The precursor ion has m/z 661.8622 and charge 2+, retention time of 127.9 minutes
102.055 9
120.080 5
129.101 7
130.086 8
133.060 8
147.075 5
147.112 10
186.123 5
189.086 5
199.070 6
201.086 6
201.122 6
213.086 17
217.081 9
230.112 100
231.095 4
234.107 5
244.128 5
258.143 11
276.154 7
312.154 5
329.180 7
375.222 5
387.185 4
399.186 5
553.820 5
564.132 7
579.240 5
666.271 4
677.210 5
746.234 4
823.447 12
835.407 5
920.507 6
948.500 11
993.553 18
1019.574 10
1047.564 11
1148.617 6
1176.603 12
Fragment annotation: y9 (993.553), b11 (1176.603), y7 (823.447), b9 (948.500), y2-H2O (258.143), b10 (1047.564), a10 (1019.574), y1 (147.112), imm E (102.055), b2 (217.081), y1-NH3 (130.086), y2 (276.154), y1-H2O (129.101), b2-H2O (199.070), a11 (1148.617), y10 2+ (553.820), b3-H2O (312.154), y3 (375.222), b8 (835.407), a2 (189.086), b4 (387.185)
Proposed peptide: DTLGILEAIVEK + a sodium ion in place of a proton (+21.982 Da) (site open)
Confidence: fairly confident
Not ruled out: none
Protein match: phosphoenolpyruvate carboxykinase (ATP) (GXM18_05225, A0ABX6J4J0)
Residues: 478-489
Observed mass: 1321.710 Da

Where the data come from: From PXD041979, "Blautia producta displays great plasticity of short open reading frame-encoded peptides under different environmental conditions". Sample origin: Blautia producta ATCC 27340 = DSM 2950. Experimental condition: strain: DSM 2950; genome: CP039126; material: cells; time: exponential phase; medium: YCFA; extract: low-molecular-weight fraction, basic depletion (ACN/TEAB). The proteins had been digested by trypsin. Fragmentation used: HCD.